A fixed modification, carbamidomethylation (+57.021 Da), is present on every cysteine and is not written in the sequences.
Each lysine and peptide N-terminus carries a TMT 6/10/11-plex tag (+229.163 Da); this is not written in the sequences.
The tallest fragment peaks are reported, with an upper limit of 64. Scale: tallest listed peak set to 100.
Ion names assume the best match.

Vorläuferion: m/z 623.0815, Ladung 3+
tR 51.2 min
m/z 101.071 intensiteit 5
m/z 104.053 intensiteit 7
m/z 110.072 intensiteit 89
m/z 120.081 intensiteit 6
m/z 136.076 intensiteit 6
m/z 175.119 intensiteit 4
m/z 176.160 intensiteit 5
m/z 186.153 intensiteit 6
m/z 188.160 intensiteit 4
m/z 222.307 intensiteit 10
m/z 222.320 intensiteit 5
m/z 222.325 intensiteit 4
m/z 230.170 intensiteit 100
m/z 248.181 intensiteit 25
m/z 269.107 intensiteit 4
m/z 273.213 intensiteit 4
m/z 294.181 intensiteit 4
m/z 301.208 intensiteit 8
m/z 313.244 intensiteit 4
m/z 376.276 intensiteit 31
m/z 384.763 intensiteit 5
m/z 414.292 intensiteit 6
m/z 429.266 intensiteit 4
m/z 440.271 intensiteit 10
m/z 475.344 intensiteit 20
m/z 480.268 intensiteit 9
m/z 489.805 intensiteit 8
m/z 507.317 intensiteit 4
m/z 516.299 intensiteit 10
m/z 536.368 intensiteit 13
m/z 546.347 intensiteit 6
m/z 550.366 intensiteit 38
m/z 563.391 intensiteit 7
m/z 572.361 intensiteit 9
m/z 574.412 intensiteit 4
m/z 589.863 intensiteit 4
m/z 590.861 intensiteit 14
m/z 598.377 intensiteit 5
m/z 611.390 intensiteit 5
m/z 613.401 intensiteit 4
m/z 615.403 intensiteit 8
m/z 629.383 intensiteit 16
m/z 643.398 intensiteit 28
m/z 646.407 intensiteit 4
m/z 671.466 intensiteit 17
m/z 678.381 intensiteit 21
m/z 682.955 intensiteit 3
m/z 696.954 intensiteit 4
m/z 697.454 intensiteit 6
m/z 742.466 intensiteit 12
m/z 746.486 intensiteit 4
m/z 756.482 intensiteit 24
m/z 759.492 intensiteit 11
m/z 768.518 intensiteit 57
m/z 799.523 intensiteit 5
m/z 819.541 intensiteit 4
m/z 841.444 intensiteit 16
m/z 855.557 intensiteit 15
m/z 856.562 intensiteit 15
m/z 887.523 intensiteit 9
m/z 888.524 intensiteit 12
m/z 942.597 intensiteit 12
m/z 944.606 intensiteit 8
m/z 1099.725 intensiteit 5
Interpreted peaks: whole tag (230.170), a1 (273.213), int PPV (294.181), b1 (301.208), y1 (376.276), y5^2+ (384.763), b3 (429.266), y2 (475.344), b4 (516.299), b7^2+ (550.366), y6^2+ (563.391), y3 (574.412), b5 (629.383), y4 (671.466), b10^2+ (696.954), b10^2+ isotope (697.454), b6 (742.466), b11^2+ (746.486), y5 (768.518), b7 (1099.725)
Best candidate: AGASLLKPPVVK
Match probability: 99%
Elemental formula: C79[13C]12H158N17[15N]3O20
Calculated monoisotopic mass: 1866.2275 Da
Mass error: -2.6 ppm
Matched intensity: 43%
Source protein: Myosin-binding protein C, cardiac-type (Mybpc3, O70468)
Location: 177-188
Organism: Mus musculus

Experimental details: The sample was obtained from Mus musculus. Sample conditions: strain: C57BL/6J; material: heart left ventricle. The protease used was trypsin. Peptides were fragmented with HCD and the spectra were recorded on Q Exactive.